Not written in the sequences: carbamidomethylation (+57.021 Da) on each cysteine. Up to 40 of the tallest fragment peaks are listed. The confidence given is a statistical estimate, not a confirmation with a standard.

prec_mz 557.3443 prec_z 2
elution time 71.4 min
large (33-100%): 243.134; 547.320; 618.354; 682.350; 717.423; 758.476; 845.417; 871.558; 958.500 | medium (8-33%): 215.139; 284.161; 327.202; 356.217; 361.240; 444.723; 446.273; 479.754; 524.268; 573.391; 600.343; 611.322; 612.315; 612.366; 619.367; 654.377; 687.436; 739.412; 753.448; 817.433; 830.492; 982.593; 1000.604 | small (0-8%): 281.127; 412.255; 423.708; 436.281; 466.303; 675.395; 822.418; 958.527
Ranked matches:
1) LEIANIVLTK (99%)
Elemental formula: C51H92N12O15; Precursor mass error: -5.8 ppm; Intensity explained: 45%; Backbone bonds with an ion: 7 of 9; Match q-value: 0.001; Precursor neutral mass: 1112.674 Da
Peak labels:
a2: 215.14
b2: 243.13
int. NIV: 327.20
b3: 356.22
y3: 361.24
int. IANI: 412.26
y8++: 436.28
b5-NH3: 524.27
y5: 573.39
b6: 654.38
y6: 687.44
b7: 753.45
y7: 758.48
y8: 871.56
y9-H2O: 982.59
y9: 1000.60

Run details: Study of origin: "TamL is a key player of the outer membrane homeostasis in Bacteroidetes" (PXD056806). Material from Flavobacterium johnsoniae was analysed. Experimental condition: medium: CYE medium. The proteins were cleaved with trypsin. Spectra from timsTOF Pro.